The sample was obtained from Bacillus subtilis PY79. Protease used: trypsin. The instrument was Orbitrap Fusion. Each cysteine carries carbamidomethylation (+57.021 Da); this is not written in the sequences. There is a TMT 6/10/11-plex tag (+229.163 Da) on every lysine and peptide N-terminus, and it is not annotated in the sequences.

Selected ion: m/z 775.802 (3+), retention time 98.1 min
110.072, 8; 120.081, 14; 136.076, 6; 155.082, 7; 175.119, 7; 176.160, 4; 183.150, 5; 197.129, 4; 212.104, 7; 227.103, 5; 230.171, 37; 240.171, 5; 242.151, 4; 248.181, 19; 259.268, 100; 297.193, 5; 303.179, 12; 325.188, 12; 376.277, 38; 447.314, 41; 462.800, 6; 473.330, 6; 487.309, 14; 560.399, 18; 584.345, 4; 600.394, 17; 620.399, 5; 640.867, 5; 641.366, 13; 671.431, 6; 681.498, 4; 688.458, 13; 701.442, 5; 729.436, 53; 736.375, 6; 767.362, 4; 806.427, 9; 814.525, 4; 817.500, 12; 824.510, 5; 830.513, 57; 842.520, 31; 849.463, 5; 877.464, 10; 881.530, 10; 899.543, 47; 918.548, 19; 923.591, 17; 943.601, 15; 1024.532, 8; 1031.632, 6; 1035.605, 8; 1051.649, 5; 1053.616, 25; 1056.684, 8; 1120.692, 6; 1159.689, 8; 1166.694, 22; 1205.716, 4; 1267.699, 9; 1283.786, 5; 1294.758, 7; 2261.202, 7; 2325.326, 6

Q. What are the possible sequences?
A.
#1 TGVIEIGPGIGALTEQLAK | fairly high

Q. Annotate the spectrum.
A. internal-GP (155.082); internal-GPG (212.104); whole tag (230.171); internal-QL (242.151); internal-IGPG (325.188); y1 (376.277); y2 (447.314); b3 (487.309); y3 (560.399); b4 (600.394); y4-NH3 (671.431); y4 (688.458); a5 (701.442); b5 (729.436); a6 (814.525); y5 (817.500); b6-H2O (824.510); b6 (842.520); b7-H2O (881.530); b7 (899.543); y6 (918.548); y7 (1031.632); b9-H2O (1035.605); b9 (1053.616); y9 (1159.689); b10 (1166.694); b11-H2O (1205.716); b12 (1294.758)